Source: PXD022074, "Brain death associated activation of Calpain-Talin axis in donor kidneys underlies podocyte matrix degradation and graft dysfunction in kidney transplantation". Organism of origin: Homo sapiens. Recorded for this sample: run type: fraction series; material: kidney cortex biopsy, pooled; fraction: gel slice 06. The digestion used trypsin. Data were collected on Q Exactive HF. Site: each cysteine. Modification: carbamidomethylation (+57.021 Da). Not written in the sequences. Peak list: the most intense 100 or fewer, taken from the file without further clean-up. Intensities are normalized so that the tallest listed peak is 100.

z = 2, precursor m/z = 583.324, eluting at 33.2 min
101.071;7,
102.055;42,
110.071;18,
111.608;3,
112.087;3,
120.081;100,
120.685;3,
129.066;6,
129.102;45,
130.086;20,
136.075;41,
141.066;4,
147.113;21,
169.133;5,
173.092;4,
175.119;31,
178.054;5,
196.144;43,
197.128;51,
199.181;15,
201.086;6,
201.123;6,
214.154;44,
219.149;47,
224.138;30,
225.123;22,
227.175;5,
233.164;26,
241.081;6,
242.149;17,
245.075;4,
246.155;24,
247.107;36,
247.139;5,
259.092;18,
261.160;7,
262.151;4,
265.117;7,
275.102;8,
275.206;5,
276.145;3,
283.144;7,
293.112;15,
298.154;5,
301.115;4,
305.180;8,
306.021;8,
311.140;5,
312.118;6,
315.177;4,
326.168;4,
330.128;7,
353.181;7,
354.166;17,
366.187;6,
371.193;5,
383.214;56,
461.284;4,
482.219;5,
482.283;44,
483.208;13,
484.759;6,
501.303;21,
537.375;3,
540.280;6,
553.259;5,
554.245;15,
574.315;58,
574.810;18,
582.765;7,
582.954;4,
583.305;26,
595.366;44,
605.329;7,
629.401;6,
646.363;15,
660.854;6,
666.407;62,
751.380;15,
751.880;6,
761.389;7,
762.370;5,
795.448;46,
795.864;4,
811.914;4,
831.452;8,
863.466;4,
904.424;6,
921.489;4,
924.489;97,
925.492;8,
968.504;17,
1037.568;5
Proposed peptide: QLEEALVHAR
Estimated confidence: 0.90
Explained intensity: 49% | Backbone bonds with an ion: 9 of 9 | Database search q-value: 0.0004 | Source protein: Cingulin-like protein 1 (CGNL1, Q0VF96) | Position in protein: 875-884
Fragment ions: y8 924.49, y6 666.41, precursor-H2O^2 574.32, y3 383.21, y7 795.45, y4 482.28, y5 595.37, a2 214.15, imm(E) 102.06, y1 175.12, b2-H2O 224.14, y2 246.16, b2-NH3 225.12, imm(H) 110.07, int(EE) 259.09, b3-NH3 354.17, b2 242.15, b5-NH3 554.25, b4-NH3 483.21, y8+i 925.49, b3-H2O 353.18, int(EEA) 330.13, a1 101.07, y3-NH3 366.19, int(EEA-H2O) 312.12, int(EE-H2O) 241.08, int(EA) 201.09, y9 1037.57, b5-H2O 553.26, b3 371.19, b4-H2O 482.22, int(EA-CO) 173.09, imm(R-NH3) 112.09